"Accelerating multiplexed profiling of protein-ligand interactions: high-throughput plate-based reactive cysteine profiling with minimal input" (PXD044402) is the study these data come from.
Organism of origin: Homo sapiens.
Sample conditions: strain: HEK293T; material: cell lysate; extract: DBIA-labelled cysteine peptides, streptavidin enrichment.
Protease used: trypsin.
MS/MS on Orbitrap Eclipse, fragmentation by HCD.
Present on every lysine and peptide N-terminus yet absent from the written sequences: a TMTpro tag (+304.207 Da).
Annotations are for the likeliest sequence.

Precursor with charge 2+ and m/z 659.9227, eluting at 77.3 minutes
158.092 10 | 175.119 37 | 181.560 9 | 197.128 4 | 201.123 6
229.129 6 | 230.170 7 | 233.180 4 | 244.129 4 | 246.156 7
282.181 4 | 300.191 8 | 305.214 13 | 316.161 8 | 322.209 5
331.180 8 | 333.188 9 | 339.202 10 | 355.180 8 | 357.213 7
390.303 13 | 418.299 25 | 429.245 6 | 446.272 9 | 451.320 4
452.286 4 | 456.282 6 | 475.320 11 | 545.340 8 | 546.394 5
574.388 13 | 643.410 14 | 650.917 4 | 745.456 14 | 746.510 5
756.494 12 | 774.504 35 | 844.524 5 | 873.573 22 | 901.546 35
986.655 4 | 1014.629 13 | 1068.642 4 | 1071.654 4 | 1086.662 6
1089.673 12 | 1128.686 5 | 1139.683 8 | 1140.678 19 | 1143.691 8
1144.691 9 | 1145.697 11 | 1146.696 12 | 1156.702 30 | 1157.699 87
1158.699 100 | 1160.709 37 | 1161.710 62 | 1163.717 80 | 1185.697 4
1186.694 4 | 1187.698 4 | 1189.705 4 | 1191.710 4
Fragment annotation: 175.119 [y1 +R], 246.156 [y2 +A], 333.188 [y3 +S], 446.272 [y4 +L], 545.340 [y5 +V], 745.456 [y7 +SL], 844.524 [y8 +V], 901.546 [y9 +G], 418.299 [b1 +L], 475.320 [b2 +G], 574.388 [b3 +V], 774.504 [b5 +SL], 873.573 [b6 +V], 986.655 [b7 +L], 158.092 [y1-NH3], 229.129 [y2-NH3], 316.161 [y3-NH3], 429.245 [y4-NH3], 643.410 [b4-H2O], 756.494 [b5-H2O], 390.303 [a1], 546.394 [a3], 746.510 [a5], 650.917 [precursor-H2O^2], 244.129 [internal GVS], 282.181 [internal VSL-H2O], 300.191 [internal VSL], 357.213 [internal GVSL], 305.214 [intact tag]
Putative peptide: LGVSLVLSAR (0.99)
Calculated mass: 1317.8305 Da
Mass error: +0.3 ppm
Cleavages seen: 8 of 9
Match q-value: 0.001
Species: Homo sapiens